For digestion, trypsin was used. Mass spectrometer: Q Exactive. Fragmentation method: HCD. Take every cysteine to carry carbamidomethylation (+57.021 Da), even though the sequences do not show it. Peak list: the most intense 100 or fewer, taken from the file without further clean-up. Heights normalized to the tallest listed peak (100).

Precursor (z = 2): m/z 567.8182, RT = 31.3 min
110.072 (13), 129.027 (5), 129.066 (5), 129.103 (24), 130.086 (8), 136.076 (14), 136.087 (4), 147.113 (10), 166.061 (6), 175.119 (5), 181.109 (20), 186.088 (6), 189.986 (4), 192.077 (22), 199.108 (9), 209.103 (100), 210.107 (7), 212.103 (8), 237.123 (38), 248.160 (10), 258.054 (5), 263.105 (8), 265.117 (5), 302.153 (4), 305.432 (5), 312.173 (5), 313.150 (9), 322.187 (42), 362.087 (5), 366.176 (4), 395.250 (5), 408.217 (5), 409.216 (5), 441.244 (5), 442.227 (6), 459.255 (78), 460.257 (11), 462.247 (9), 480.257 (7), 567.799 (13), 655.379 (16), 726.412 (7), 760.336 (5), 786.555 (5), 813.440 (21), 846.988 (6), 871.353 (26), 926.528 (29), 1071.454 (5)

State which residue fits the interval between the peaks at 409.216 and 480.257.
It works out to 71.041, which fits alanine (A) (residue mass 71.037).

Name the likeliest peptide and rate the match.
AHLSAPVPNTK (confidence 99%)

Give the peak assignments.
ion	m/z
imm(H)	110.07
y1-H2O	129.10
y1-NH3	130.09
y1	147.11
a2	181.11
b2	209.10
b2 isotope	210.11
int(PN)	212.10
y2	248.16
int(PNT)	313.15
b3	322.19
b4	409.22
y4-H2O	441.24
y4-NH3	442.23
y4	459.26
y4 isotope	460.26
b5-H2O	462.25
b5	480.26
y6	655.38
y7	726.41
y8	813.44
y9	926.53

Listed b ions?
b2, b3, b4 and b5.